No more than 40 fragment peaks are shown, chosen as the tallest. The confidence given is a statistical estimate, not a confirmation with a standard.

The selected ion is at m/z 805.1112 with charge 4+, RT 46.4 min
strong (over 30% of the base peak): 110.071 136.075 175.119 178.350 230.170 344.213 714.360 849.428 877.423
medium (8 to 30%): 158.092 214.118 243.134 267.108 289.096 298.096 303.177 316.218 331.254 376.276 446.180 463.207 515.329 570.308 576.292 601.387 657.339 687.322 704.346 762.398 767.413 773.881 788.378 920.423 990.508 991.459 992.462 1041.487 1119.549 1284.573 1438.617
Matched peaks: 175.119: y1 +R, 303.177: y3 +GA, 463.207: y4 +C[Carbamidomethyl], 576.292: y5 +L, 704.346: y6 +Q, 920.423: y8 +DT, 991.459: y9 +A, 344.213: b1 +[TMT6plex]-N, 570.308: b3 +PE, 657.339: b4 +S, 714.360: b5 +G, 877.423: b6 +Y, 990.508: b7 +I, 1119.549: b8 +E, 158.092: y1-NH3, 446.180: y4-NH3, 687.322: y6-NH3, 316.218: a1, 849.428: a6, 243.134: int IE, 267.108: int EH, 289.096: int C[Carbamidomethyl]GA, 298.096: int HC[Carbamidomethyl], 110.071: Imm-H, 136.075: Imm-Y, 230.170: whole tag, 992.462: y9 M+1
Peptide: [TMT6plex]-NPESGYIEVEHC[Carbamidomethyl]HGEC[Carbamidomethyl]VADTQLC[Carbamidomethyl]GAR
Posterior probability: 99%
Mods: a TMT 6/10/11-plex tag on the N-terminus, carbamidomethylation on C12, carbamidomethylation on C16 and carbamidomethylation on C23; Theoretical neutral mass: 3216.4226 Da; Mass error: -2.1 ppm; Intensity explained: 77%; Backbone bonds with an ion: 14 of 25; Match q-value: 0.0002; Protein: WD repeat-containing protein 54 (WDR54, Q9H977); Stretches of unproven order: P2-E3, V9-V17, D19-T20, G24-A25

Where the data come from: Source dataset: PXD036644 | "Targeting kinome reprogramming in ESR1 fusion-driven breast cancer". Species listed for the study: Homo sapiens and Mus musculus. Experimental condition: material: patient-derived xenograft tumor; clinical group: ER-positive breast cancer; fraction: 05. The protease here was trypsin. Spectra were recorded on LTQ Orbitrap using HCD fragmentation.